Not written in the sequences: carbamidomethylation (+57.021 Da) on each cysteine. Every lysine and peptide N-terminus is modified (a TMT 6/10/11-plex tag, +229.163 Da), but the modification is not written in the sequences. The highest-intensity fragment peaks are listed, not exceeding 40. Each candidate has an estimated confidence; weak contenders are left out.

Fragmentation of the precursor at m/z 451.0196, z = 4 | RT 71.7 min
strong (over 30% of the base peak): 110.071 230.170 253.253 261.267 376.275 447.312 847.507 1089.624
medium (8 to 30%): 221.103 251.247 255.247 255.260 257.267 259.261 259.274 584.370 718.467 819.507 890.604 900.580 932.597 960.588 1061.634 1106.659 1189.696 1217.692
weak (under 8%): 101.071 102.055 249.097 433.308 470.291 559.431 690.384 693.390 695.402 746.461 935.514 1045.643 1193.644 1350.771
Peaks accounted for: {"y1 +K": 376.275, "y2 +A": 447.312, "y3 +H": 584.370, "b2 +KM": 718.467, "b3 +E": 847.507, "b4 +I": 960.588, "b5 +E": 1089.624, "b6 +Q": 1217.692, "y4-NH3": 695.402, "a1": 559.431, "a3": 819.507, "a4": 932.597, "a5": 1061.634, "a6": 1189.696, "imm(Q)": 101.071, "imm(E)": 102.055, "imm(H)": 110.071, "tag ion": 230.170}
Shortlist:
1. KMEIEQHAK, probability 99%
Elemental formula: C71[13C]12H140N17[15N]3O21S
Theoretical neutral mass: 1800.0536 Da
Share of listed intensity explained: 59%
Bonds covered: 7 of 8
Protein match: Large subunit ribosomal protein L37Ae (MGAL_10B028902, A0A8B6EP29)
Location: 28-36
Species: Mytilus galloprovincialis
Observed mass: 1800.049 Da
Residues whose order the peaks leave open: K1-M2

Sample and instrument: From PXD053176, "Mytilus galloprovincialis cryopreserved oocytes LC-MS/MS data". Species of origin: Mytilus galloprovincialis. Enzyme used for proteolysis: trypsin. Analysis was carried out on LTQ Orbitrap Elite.